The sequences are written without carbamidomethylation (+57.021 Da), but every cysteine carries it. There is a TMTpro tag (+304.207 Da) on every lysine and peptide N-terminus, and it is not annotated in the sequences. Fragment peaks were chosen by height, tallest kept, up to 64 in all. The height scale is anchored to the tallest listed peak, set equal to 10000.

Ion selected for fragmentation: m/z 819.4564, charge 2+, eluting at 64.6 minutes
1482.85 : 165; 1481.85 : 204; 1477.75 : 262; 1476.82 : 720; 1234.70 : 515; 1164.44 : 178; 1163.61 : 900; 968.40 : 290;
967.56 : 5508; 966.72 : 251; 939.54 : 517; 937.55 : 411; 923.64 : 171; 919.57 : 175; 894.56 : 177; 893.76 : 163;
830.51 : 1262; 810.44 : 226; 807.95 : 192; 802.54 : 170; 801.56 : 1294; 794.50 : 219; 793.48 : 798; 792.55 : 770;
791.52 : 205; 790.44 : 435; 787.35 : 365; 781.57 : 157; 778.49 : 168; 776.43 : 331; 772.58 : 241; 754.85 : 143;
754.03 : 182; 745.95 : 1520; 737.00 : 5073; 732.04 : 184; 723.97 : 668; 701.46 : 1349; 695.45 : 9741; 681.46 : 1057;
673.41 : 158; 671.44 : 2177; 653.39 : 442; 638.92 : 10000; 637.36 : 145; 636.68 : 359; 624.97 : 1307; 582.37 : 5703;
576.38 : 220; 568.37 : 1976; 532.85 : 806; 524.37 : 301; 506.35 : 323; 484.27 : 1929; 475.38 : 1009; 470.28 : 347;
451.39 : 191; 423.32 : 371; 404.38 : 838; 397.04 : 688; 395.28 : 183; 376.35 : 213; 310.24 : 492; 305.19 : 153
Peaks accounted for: y6 (671.44); y8 (937.55); y10 (1163.61); y11 (1234.70); b1 (404.38); b4 (701.46); b5 (830.51); b6 (967.56); b6 2+ (484.27); b7 2+ (532.85); b9 2+ (638.92); b10 2+ (695.45); b11 2+ (745.95); y6-H2O (653.39); y7-H2O (790.44); y8-H2O (919.57); b11-H2O 2+ (737.00); a1 (376.35); a6 (939.54); b2 or y4 (475.38); y10 2+ or b8 2+ (582.37); prec-H2O 2+ (810.44); y7-H2O M+1 (791.52); b6 M+1 (968.40); y10 M+1 (1164.44)
Peptide call: VAPEEHPVLLTE
How sure: secure
Modified residues: only the fixed ones
Monoisotopic mass: 1636.8997 Da
Precursor error: -0.9 ppm
Share of listed intensity explained: 76%
Bonds covered: 9 of 11
Order taken from the database: P3-E4, V8-L9

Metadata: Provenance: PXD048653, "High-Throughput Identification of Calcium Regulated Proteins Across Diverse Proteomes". Species of origin: Homo sapiens. Proteome integral solubility alteration (PISA) thermal stability assays were used to find proteins whose thermostability changes with calcium, across human cell lysate, yeast lysate and mouse mitochondria. In these runs, HEK293T lysates treated with EGTA, calcium, magnesium or calcium plus magnesium were heated over a 42-62 °C gradient, and the soluble fractions were TMTpro-multiplexed and fractionated. The sample: strain: HEK293T; material: cell lysate, soluble fraction after heating; treatment: thermal gradient 42-62 °C (PISA); fraction: 3. Proteins were subjected to digestion with trypsin. Measured on Orbitrap Eclipse (CID). MS2 resolution: low (0.5 m/z tolerance).